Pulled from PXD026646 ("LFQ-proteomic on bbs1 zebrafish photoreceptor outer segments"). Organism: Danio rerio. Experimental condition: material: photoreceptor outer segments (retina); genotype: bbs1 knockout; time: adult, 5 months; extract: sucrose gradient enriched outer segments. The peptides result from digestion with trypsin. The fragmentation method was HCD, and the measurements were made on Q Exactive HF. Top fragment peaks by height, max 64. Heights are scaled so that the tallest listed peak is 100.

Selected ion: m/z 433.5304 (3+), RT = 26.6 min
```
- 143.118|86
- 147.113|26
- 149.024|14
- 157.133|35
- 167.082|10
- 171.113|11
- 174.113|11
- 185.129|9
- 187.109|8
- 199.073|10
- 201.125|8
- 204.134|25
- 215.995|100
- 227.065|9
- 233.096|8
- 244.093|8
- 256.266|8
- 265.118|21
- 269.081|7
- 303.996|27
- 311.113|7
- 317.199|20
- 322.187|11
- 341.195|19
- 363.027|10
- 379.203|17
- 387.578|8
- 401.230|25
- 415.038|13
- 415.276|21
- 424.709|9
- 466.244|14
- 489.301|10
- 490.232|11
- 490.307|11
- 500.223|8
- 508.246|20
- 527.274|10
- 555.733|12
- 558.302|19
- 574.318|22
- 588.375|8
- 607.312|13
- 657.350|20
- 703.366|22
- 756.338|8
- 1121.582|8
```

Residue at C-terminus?
It is lysine (K).

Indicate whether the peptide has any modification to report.
Nope.

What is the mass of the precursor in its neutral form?
Take the m/z, subtract 1.00728, multiply what remains by 3, and you get 1297.569 Da.

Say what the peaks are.
y1 +K: 147.11
y2 +G: 204.13
y3 +H: 341.20
y4 +W: 527.27
y6 +DN: 756.34
y8++ +DQ: 500.22
b2 +GI: 171.11
y2-NH3: 187.11
y9-H2O++: 555.73
a2: 143.12

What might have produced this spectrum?
GIEDQDNWHGK
Confidence in the match: 0.99

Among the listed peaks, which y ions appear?
y1, y2, y3, y4, y6 and y8.

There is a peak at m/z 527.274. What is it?
Assignment for m/z 527.274: y4, i.e. the last 4 residues (WHGK), charge 1+.